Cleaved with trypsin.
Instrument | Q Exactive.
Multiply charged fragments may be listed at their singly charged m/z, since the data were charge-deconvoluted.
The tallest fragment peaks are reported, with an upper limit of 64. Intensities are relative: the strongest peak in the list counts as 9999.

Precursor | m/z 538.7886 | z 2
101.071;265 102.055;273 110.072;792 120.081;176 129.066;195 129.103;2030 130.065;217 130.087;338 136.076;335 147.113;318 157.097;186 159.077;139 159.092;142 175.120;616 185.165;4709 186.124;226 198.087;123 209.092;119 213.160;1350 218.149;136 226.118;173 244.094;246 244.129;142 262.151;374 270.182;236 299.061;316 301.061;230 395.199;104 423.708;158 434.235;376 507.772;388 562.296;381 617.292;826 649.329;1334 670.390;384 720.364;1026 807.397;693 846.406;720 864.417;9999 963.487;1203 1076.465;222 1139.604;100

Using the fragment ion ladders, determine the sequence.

With m/z 538.7886 and charge 2+, the precursor has a neutral mass of 1075.563 Da.

The y series goes from the C-terminus, and its starting value is water plus a proton (19.018):
y1 175.120: +156.102 = R
y? 434.235: +259.115 = maybe C(+57.02) + V, or M + Q; order not shown
y? 562.296: +128.061 = Q
y? 649.329: +87.033 = S
y? 720.364: +71.035 = A
y? 807.397: +87.033 = S
y? 864.417: +57.020 = G
y? 963.487: +99.070 = V
Whole peptide (MH+) minus the last y ion: 113.08 = L/I

With a proton (1.007) as the starting point, the b ladder from the N-terminus reads:
b2 213.160: +212.153 = maybe L/I + V; order not shown
b3 270.182: +57.022 = G

Combined: LVGSASQ[259.115 Da]R. These steps give only the mass of each gap. L stands for leucine or isoleucine, which have the same mass.

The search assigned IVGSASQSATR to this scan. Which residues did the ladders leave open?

SAT weighs 259.117, for the gap of 259.115.
Its calculated mass is 1075.562 Da, and the precursor gives 1075.563.

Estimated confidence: 99%
Peak labels: imm Q (101.071), internal-VG-28 (129.103), internal-VG (157.097), internal-SA (159.077), y1 (175.120), a2 (185.165), b2 (213.160), internal-VGS-18 (226.118), internal-VGS (244.129), b3 (270.182), y8-18^2 (395.199), y9-18^2 (423.708), y4 (434.235), y5 (562.296), y6 (649.329), y7 (720.364), y8 (807.397), y9-18 (846.406), y9 (864.417), y10 (963.487)